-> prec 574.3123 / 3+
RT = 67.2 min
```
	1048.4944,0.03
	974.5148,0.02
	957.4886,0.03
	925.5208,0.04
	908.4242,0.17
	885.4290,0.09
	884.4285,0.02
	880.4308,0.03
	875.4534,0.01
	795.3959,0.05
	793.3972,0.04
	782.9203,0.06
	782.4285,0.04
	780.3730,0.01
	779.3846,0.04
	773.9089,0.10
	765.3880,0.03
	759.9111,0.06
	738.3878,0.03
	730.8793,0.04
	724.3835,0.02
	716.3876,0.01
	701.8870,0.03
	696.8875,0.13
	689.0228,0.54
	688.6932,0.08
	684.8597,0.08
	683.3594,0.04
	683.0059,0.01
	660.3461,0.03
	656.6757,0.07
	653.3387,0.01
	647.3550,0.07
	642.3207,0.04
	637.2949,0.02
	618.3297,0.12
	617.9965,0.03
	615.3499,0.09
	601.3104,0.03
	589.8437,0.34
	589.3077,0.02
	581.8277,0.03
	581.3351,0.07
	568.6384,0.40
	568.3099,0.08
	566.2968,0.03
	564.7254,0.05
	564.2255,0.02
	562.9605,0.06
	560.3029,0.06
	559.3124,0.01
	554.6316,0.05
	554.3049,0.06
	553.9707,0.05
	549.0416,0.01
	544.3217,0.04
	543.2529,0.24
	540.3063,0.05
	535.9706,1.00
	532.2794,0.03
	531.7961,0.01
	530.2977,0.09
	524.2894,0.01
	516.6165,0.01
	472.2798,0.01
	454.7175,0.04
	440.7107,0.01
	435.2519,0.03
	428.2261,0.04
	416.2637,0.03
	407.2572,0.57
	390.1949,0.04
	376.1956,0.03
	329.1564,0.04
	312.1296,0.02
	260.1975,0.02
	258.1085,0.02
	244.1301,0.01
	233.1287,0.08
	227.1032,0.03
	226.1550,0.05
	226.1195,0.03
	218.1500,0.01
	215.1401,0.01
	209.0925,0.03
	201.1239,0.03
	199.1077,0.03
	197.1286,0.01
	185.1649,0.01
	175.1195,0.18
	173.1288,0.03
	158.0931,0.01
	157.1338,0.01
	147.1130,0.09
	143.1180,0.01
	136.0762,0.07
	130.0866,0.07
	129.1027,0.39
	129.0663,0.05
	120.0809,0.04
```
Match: DGRVDVHELRQGLAR
Probability correct: 99%
Alternative assignments: n/a
Mods: none
Elemental formula: C71H121N27O23
Monoisotopic mass: 1719.9129 Da
Explained intensity: 53%
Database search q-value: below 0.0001
Protein match: Mitochondrial adenyl nucleotide antiporter SLC25A23 (Slc25a23, Q6GQS1)
Protein positions: 26-40
Protein's organism: Mus musculus
Stretches of unproven order: G2-R3, L9-R10, G12-L13
Ions assigned: 535.9706 y14+++, 407.2572 y7++, 568.6384 p-NH3+++, 589.8437 y10++, 543.2529 b5, 175.1195 y1, 908.4242 b8, 696.8875 y12++, 773.9089 b14++, 568.3099 p-H2O+++, 581.3351 y10-NH3++, 647.3550 y11++, 540.3063 y9++, 642.3207 b6, 925.5208 y8-NH3, 454.7175 b8++, 329.1564 b3, 390.1949 b7++, 428.2261 b4, 544.3217 y5, 779.3846 b7, 738.3878 b13++, 880.4308 a8, 765.3880 b14-NH3++, 416.2637 y4, 312.1296 b3-NH3, 589.3077 b10++, 531.7961 y9-NH3++, 158.0931 y1-NH3, 653.3387 b11++

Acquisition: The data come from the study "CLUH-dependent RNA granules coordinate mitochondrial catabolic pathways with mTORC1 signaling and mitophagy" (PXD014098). Sample from Mus musculus. Sample details: material: primary hepatocytes; genotype: liver-specific Cluh knockout. The digestion used trypsin. These are HCD spectra acquired on Q Exactive.